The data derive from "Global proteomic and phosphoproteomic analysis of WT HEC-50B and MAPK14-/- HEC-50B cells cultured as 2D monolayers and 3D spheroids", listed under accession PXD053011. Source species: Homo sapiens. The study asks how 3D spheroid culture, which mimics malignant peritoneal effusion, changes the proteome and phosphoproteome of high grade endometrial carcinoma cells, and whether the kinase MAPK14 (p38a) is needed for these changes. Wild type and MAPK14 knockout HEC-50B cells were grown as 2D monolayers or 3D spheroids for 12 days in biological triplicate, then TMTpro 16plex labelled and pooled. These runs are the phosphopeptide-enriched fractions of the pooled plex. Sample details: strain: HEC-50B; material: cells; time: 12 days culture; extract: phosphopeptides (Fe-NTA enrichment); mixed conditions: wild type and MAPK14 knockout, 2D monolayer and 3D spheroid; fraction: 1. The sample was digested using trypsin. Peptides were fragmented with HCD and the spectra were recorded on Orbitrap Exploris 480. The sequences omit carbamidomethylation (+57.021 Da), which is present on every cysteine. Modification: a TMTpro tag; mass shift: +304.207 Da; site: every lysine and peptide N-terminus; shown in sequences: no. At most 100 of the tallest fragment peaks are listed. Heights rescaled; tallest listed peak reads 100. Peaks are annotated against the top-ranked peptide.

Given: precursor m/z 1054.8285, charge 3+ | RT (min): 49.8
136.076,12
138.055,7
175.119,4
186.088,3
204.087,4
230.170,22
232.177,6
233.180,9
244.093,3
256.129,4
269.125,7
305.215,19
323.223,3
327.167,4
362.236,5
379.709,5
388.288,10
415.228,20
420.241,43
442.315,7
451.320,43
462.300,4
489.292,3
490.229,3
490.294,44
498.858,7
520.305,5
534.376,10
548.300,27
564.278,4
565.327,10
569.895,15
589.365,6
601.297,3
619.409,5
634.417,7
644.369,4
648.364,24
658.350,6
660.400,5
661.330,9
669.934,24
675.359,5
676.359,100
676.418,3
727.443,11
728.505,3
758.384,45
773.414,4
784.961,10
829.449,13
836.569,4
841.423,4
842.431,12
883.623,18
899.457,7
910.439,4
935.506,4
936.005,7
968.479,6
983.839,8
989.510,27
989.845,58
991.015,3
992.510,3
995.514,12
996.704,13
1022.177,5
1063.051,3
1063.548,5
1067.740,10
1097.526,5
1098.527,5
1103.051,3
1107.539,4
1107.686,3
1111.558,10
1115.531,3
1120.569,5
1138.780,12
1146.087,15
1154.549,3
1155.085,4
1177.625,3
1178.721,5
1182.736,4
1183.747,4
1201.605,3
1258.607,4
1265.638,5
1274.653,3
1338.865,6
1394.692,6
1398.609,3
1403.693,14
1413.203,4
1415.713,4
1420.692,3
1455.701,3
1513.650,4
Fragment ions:
y1: 451.32
y2: 883.62
y2++: 442.32
y3: 996.70
y3++: 498.86
y4: 1067.74
y4++: 534.38
y5: 1138.78
y5++: 569.90
y6++: 634.42
y7: 1338.87
y7++: 669.93
y8++: 727.44
y9++: 784.96
y12++: 935.51
b1: 420.24
b2: 548.30
b3: 676.36
b4: 773.41
y13-H2O++: 991.02
y15-H3PO4++: 1063.05
b3-H2O: 658.35
b5-H3PO4: 842.43
b6-H3PO4: 899.46
a2: 520.31
a3: 648.36
p-H3PO4+++: 1022.18
tag ion: 305.22
y12++ 13C: 936.01
y15-H3PO4++ 13C: 1063.55
Leading candidate: DQQPS(ph)GS(ph)EGEDDDAEAALKK (very strong, 99%)
PTMs: phosphorylation on S5 and phosphorylation on S7; Molecular formula: C107[13C]21H209N27[15N]6O54P2; Precursor error: +0.4 ppm; Intensity explained: 46%; Cleavages seen: 14 of 19; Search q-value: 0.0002; Species: Homo sapiens; Precursor neutral mass: 3161.464 Da; Order not shown by the fragments: S5-E8, G9-D11